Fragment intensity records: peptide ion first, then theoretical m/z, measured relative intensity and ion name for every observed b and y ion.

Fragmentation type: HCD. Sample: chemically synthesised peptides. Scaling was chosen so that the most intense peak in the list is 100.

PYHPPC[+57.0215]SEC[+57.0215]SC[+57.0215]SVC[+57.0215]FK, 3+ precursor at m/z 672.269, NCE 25
147.1128 -- 41 y1
398.1823 -- 49 b3
400.6751 -- 27 y6++
454.2119 -- 62 y3
484.7002 -- 60 b8++
524.2065 -- 51 y8++
553.2803 -- 26 y4
640.3123 -- 92 y5
800.3430 -- 60 y6
809.3118 -- 100 y13++
887.3750 -- 100 y7
968.3931 -- 39 b8
1047.4056 -- 43 y8

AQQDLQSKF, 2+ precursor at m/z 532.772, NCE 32
166.0863 -- 16 y1
200.1030 -- 96 b2
294.1812 -- 28 y2
328.1616 -- 9 b3
381.2133 -- 46 y3
433.2243 -- 3 y7++
443.1885 -- 9 b4
497.2536 -- 3 y8++
509.2718 -- 25 y4
556.2725 -- 7 b5
622.3559 -- 31 y5
684.3311 -- 5 b6
737.3828 -- 43 y6
771.3632 -- 2 b7
865.4414 -- 100 y7
993.5000 -- 2 y8

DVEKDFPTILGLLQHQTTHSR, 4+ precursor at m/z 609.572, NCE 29
175.1190 -- 1 y1
215.1026 -- 5 b2
250.6324 -- 1 y4++
262.1510 -- 2 y2
344.1452 -- 1 b3
365.1855 -- 1 y6++
369.8600 -- 1 y9+++
399.2099 -- 2 y3
407.5547 -- 1 y10+++
416.1978 -- 2 b7++
426.5618 -- 2 y11+++
433.7150 -- 6 y7++
464.2565 -- 9 y12+++
466.7216 -- 3 b8++
472.2402 -- 1 b4
497.7443 -- 4 y8++
500.2576 -- 11 y4
501.9512 -- 1 y13+++
523.2637 -- 1 b9++
554.2863 -- 12 y9++
567.9847 -- 2 y15+++
579.8057 -- 1 b10++
587.2672 -- 3 b5
601.3052 -- 6 y5
608.3164 -- 1 b11++
610.8284 -- 10 y10++
612.3281 -- 1 b16+++
639.3391 -- 100 y11++
695.8811 -- 62 y12++
698.0481 -- 1 y18+++
729.3638 -- 7 y6
734.3356 -- 13 b6
741.0623 -- 2 y19+++
752.4232 -- 13 y13++
802.9470 -- 7 y14++
851.4734 -- 2 y15++
866.4227 -- 8 y7
925.0076 -- 1 y16++
932.4360 -- 14 b8
982.5211 -- 1 y17++
994.4813 -- 3 y8
1045.5200 -- 11 b9
1087.5657 -- 1 b19++
1107.5654 -- 1 y9
1215.6256 -- 1 b11
1277.6709 -- 1 y11